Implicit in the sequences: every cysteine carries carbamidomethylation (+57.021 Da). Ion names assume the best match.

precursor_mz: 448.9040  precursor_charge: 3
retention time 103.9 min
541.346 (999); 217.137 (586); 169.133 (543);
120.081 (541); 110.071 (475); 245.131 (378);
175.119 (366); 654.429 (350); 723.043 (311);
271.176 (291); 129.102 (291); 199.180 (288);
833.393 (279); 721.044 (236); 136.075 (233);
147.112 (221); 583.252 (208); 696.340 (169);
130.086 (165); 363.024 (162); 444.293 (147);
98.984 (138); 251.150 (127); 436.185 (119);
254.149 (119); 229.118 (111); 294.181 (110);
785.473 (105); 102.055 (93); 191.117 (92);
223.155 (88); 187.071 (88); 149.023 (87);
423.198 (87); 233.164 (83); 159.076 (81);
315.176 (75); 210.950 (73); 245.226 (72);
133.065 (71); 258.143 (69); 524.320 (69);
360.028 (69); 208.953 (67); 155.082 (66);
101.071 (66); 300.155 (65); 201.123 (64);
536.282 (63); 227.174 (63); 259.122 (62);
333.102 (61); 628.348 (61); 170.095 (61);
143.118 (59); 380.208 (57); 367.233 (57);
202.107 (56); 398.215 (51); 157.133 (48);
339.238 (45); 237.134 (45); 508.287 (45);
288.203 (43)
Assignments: 147.11 (y1), 436.19 (y3), 583.25 (y4), 696.34 (y5), 833.39 (y6), 227.17 (b2), 129.10 (y1-H2O), 130.09 (y1-NH3), 258.14 (y2-H2O), 199.18 (a2), 300.16 (internal-IDA), 398.22 (internal-HLF), 423.20 (internal-DAVH), 102.06 (Imm-E), 110.07 (Imm-H), 120.08 (Imm-F)
First choice: LIDAVHLFCEK 99%
Formula: C61H97N15O17S | Precursor mass error: -0.4 ppm | Backbone bonds with an ion: 6 of 10 | Protein's organism: Schistosoma mansoni | Neutral mass: 1343.690 Da
Likely co-fragmented peptide: LMLPGVLR/2 at m/z 449.78, with 175.12 (y1), 245.13 (b2), 288.20 (y2), 444.29 (y4), 541.35 (y5), 654.43 (y6), 785.47 (y7)

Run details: Sample source (organism): Schistosoma mansoni. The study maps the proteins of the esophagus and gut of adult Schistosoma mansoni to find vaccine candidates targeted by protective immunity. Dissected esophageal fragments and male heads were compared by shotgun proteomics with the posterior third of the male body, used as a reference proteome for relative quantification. The sample: material: male posterior third (back end); time: adult, 45 days after mouse infection; sex: male. The proteins had been digested by trypsin.